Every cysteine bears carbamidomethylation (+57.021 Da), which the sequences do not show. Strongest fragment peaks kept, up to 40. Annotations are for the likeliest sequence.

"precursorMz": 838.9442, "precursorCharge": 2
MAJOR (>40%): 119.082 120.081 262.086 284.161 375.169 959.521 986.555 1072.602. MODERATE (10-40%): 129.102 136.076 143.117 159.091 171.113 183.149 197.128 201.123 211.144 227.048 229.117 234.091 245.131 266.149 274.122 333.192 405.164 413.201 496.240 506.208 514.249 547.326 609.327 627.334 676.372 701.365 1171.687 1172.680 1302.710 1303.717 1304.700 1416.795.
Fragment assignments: 129.10 y1-H2O, 159.09 immonium W, 183.15 internal-LP-CO, 201.12 internal-VQ[+0.9840]-CO, 211.14 internal-LP, 229.12 internal-VQ[+0.9840], 234.09 a2, 245.13 internal-LM, 262.09 b2, 266.15 internal-PSV-H2O, 274.12 internal-CL, 284.16 internal-PSV, 333.19 y2, 375.17 b3, 405.16 internal-CLM, 413.20 internal-PSVQ[+0.9840], 506.21 b4, 514.25 internal-PSVQ[+0.9840]T, 547.33 y4, 627.33 internal-PSVQ[+0.9840]TI, 676.37 y5, 959.52 y8, 1072.60 y9, 1302.71 y11, 1303.72 y11 isotope
Interpretation: TCLMVLPSVQ[+0.9840]TIWK, 99%
Modified residues: deamidation on Q10
Theoretical neutral mass: 1675.8677 Da
Mass error: +3.6 ppm
Explained intensity: 67%
Bond coverage: 8 of 13
Source protein: Caveolin-2 (CAV2, P51636)
Protein's organism: Homo sapiens
Precursor neutral mass: 1675.874 Da

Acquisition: The sample was sourced from Homo sapiens. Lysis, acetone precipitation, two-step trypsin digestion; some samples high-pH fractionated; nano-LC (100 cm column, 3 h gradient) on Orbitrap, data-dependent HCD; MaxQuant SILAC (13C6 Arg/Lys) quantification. Experimental condition: strain: HCA2-hTert; material: primary fibroblasts; genotype: ATG5 knockout; treatment: heavy SILAC labeling (13C6 Arg, 13C6 Lys); time: 4 days of labeling; medium: SILAC MEM with 15% dialyzed FBS; setting: confluent quiescent culture; fraction: 7. The sample was digested using trypsin. Fragmented using HCD.